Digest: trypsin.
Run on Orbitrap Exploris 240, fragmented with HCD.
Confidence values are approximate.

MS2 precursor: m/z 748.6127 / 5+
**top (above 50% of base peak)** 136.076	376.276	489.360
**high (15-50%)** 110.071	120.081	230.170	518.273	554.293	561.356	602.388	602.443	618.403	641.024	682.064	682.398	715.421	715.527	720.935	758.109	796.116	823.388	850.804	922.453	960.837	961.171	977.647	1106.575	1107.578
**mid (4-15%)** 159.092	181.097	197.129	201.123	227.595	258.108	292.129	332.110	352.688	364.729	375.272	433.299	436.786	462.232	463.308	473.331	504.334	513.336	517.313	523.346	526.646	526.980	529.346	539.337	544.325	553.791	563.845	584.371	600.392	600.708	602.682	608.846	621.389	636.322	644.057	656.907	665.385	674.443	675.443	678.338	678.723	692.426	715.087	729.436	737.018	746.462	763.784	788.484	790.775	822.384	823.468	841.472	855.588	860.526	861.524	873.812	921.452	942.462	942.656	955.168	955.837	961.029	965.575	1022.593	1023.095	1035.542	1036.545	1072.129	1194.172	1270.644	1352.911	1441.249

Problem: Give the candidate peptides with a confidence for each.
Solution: {"(+229.16)-EK(+229.16)EELELLK(+229.16)EDVQDYSEDLQEIK(+229.16)": "high, 99%"}

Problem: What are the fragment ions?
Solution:
  376.276 y_1 +K(+229.16)
  489.360 y_2 +I
  618.403 y_3 +E
  746.462 y_4 +Q
  544.325 b_5(2+)
  608.846 b_6(2+) +E
  665.385 b_7(2+) +L
  600.708 b_9(3+) +LK(+229.16)
  1022.593 b_11(2+) +ED
  682.064 b_11(3+)
  1072.129 b_12(2+) +V
  715.087 b_12(3+)
  796.116 b_14(3+) +QD
  960.837 b_18(3+)
  600.392 y_3-H2O
  729.436 y_4-NH3
  364.729 y_4-H2O(2+)
  332.110 int. SED
  715.421 int. LK(+229.16)ED
  136.076 Y immonium
  230.170 tag ion
  682.398 b_11(3+) iso1
  961.171 b_18(3+) iso1
  1023.095 b_11(2+) iso1
Probable co-eluting peptide: (+229.16)-EQGYDVIAYLANIGQK(+229.16) [z=3] - y_2 504.334, y_3 561.356, y_4 674.443, y_5 788.484, b_5 822.384, b_6 921.452